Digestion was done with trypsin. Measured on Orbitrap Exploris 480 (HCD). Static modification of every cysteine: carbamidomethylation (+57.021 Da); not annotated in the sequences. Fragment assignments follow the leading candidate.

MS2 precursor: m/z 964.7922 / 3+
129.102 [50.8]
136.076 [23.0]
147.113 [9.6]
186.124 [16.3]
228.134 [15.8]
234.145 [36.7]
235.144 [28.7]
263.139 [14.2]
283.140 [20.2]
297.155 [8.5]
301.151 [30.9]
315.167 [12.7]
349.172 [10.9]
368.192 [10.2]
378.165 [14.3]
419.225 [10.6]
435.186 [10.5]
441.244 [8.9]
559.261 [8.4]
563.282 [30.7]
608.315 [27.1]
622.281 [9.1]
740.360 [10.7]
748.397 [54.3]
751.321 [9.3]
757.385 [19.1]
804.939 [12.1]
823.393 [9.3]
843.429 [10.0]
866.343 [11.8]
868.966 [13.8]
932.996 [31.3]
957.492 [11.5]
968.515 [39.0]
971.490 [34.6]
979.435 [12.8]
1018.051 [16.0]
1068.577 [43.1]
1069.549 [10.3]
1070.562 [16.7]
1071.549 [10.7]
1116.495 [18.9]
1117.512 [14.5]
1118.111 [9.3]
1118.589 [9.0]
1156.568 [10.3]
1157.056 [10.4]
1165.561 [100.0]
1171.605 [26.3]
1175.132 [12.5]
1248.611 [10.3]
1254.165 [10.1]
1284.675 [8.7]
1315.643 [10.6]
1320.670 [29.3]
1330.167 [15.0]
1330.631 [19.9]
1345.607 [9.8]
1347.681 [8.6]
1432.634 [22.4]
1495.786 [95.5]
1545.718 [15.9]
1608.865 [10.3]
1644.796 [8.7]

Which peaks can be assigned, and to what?
y1 = 147.113; y2 = 234.145; y3 = 349.172; y5 = 622.281; y6 = 751.321; y8 = 979.435; y9 = 1116.495; y11 = 1345.607; y12 = 1432.634; y13 = 1545.718; y14 = 1644.796; y21++ = 1165.561; y24++ = 1315.643; b2 = 263.139; b3 = 378.165; b4 = 435.186; b5 = 563.282; b12 = 1248.611; b13 = 1347.681; b18++ = 957.492; b20++ = 1071.549; y1-H2O = 129.102; y21-NH3++ = 1157.056; b11-H2O = 1117.512; b11-H2O++ = 559.261; a2 = 235.144; int. GK = 186.124; int. DGK = 301.151; immonium Y = 136.076

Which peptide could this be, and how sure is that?
YVDGKPSEATSIVLSTQHLDESWDSK, 90%
Probably mixed in: INSASANVTVAGAGALPNLTVGASHTVSGQK [z=3] - b2 = 228.134; b3 = 315.167; y4 = 419.225; b8 = 757.385; y8 = 843.429; y10 = 971.490; y11 = 1070.562; y12 = 1171.605; y15 = 1495.786; y16 = 1608.865